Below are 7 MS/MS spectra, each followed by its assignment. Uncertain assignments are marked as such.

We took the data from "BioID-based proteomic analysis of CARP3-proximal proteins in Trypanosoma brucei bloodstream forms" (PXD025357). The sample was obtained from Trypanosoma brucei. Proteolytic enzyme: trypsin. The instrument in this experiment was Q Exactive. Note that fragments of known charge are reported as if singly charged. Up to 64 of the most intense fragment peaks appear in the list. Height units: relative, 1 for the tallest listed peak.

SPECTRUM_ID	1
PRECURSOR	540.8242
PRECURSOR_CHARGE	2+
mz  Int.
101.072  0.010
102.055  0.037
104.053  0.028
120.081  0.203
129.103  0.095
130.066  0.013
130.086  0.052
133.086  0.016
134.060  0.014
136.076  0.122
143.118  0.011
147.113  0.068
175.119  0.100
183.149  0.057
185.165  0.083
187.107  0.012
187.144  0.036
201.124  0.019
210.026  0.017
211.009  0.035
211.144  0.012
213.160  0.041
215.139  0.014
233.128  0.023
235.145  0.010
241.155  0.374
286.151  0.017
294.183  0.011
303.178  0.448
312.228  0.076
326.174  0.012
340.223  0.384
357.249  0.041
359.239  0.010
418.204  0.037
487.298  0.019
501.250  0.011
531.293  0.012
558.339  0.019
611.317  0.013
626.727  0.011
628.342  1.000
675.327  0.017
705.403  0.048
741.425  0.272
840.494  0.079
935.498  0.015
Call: no peptide assigned

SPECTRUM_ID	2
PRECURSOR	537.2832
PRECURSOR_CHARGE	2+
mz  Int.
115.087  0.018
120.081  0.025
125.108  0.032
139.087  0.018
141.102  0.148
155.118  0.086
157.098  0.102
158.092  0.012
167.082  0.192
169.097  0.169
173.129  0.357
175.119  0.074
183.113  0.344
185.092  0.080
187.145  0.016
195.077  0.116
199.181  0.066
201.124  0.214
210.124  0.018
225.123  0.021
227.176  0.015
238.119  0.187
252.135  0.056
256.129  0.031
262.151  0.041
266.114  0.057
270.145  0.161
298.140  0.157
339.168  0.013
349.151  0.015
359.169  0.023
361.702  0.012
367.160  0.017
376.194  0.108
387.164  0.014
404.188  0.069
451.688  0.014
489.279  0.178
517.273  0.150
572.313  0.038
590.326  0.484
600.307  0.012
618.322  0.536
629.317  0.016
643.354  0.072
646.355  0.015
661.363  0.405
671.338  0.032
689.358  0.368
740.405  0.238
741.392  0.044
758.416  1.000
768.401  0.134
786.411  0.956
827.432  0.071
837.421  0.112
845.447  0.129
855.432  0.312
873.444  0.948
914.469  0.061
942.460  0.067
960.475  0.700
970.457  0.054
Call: LSAGDLIDNR
Estimated confidence: 75%
Matched peaks:
ion	m/z
y8+	873.444
y9+	960.475
a2+	173.129
b2-H2O+	183.113
y8-H2O+	855.432
b2+	201.124
y4+	517.273
y1+	175.119
y3+	404.188
y9-H2O+	942.460
y3-NH3+	387.164
y1-NH3+	158.092

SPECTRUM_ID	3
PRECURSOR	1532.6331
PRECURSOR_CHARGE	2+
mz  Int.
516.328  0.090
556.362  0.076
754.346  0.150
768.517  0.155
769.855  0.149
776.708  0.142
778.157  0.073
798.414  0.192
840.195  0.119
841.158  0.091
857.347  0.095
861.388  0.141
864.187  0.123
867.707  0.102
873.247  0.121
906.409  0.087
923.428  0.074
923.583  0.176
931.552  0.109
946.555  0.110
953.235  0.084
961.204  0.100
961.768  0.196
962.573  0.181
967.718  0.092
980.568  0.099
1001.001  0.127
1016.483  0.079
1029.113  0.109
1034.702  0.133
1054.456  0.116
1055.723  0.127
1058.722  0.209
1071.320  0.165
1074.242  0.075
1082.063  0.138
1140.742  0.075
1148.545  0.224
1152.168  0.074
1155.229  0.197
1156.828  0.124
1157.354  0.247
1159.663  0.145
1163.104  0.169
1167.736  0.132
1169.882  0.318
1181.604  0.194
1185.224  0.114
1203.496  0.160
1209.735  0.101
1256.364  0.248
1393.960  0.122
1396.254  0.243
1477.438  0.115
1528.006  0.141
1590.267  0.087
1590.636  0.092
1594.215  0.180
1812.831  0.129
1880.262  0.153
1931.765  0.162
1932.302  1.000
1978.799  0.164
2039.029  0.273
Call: unidentified

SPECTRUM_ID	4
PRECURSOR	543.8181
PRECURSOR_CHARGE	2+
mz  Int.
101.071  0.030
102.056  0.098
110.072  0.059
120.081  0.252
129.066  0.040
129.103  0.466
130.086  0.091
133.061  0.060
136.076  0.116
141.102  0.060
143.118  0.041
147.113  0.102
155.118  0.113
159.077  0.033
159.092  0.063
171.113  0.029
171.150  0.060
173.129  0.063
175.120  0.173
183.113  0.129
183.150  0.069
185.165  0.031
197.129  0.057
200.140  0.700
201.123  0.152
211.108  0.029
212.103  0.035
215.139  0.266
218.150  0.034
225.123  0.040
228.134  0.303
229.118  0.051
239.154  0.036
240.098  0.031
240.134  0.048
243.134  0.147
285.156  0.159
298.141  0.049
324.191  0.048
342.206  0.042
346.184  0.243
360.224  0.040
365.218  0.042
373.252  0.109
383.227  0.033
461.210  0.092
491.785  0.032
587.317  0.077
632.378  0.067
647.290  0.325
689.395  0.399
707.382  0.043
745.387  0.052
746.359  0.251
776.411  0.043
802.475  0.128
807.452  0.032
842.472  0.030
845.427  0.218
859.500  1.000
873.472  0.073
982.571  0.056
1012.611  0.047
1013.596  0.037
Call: NIGLGSGTVLR
Estimated confidence: 80%
Matched peaks:
ion	m/z
y9+	859.500
a2+	200.140
y7+	689.395
b2+	228.134
y1+	175.120
b3+	285.156
y8+	802.475
y6+	632.378
y9-NH3+	842.472
b2-NH3+	211.108

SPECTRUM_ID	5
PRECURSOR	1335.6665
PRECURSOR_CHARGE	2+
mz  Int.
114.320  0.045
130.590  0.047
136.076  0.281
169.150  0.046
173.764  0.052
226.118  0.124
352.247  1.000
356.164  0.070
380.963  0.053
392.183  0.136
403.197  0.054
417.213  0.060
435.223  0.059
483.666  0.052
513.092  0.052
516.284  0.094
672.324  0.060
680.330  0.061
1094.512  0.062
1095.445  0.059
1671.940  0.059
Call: unassigned

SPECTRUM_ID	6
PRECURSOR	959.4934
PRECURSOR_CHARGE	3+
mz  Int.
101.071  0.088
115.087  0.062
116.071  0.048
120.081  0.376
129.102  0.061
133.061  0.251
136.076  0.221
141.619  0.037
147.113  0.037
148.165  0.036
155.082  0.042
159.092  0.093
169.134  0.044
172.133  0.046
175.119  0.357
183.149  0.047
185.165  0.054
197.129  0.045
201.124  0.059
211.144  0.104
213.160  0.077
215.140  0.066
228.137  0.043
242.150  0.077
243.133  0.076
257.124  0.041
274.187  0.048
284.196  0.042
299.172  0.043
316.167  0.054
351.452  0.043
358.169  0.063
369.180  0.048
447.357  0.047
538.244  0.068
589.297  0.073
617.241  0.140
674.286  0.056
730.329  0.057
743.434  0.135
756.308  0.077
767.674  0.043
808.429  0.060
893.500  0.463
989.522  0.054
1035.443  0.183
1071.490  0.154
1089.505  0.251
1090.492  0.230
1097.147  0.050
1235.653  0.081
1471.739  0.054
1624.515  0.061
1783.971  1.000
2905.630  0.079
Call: unassigned

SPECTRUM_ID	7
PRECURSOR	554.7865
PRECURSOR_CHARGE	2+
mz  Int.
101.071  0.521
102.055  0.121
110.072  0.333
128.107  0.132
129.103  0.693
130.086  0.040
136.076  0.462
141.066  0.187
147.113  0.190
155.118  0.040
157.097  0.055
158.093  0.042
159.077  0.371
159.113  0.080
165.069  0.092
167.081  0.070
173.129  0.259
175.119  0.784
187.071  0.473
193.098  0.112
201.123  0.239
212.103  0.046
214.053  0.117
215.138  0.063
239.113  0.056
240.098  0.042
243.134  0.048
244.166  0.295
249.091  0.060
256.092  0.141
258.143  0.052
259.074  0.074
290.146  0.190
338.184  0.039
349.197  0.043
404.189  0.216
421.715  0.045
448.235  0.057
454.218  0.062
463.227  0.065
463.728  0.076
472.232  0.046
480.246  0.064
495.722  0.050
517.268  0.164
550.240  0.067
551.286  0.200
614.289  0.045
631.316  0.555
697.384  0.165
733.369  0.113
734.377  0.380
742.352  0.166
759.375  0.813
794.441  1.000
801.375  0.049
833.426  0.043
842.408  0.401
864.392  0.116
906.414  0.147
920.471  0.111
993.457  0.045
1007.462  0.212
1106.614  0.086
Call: GEQPPADVAPK
Estimated confidence: 70%
Matched peaks:
ion	m/z
y8+	794.441
y1-H2O+	129.103
immonium Q	101.071
b2+	187.071
a2+	159.077
y2+	244.166
int. PPADVA	551.286
y1+	147.113
y7+	697.384
y10-H2O++	517.268
immonium E	102.055
int. PPADV	480.246
y7++	349.197
y1-NH3+	130.086